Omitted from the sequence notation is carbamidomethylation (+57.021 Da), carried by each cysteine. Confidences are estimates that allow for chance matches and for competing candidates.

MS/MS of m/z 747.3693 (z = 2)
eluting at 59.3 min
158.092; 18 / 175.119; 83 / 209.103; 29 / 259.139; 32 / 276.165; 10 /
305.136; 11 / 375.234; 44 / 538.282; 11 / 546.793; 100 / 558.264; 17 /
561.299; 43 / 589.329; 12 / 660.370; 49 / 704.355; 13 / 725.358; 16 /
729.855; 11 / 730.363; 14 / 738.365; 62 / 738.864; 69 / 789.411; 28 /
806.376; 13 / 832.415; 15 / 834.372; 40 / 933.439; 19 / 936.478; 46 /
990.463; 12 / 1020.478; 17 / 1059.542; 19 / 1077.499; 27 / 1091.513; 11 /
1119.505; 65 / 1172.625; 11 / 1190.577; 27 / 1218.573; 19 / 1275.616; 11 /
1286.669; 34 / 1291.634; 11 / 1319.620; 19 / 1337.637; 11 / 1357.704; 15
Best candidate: ASQDRFEVGEVTR
Confidence: 0.99
PTMs: none; Elemental formula: C62H100N20O23; Precursor error: -2.0 ppm; Share of listed intensity explained: 76%; Cleavages seen: 9 of 12; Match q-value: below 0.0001; Taxon: Ruegeria pomeroyi; Order not fixed by the main ion series: A1-D4
Peak labels:
y1	175.119
y2	276.165
y3	375.234
y5	561.299
y6	660.370
y7	789.411
y8	936.478
y9++	546.793
b5	558.264
b7	834.372
b8	933.439
b9	990.463
b10	1119.505
b11	1218.573
b12	1319.620
y1-NH3	158.092
y9-NH3++	538.282
y10-NH3	1190.577
a3	259.139
a7	806.376
a10	1091.513
a12	1291.634
prec-H2O++	738.365
prec-NH3++	738.864

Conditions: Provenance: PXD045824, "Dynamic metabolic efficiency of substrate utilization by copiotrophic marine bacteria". The study's record names Alteromonas macleodii and Ruegeria pomeroyi DSS-3. Cleaved with trypsin. Instrument of acquisition: Orbitrap Fusion.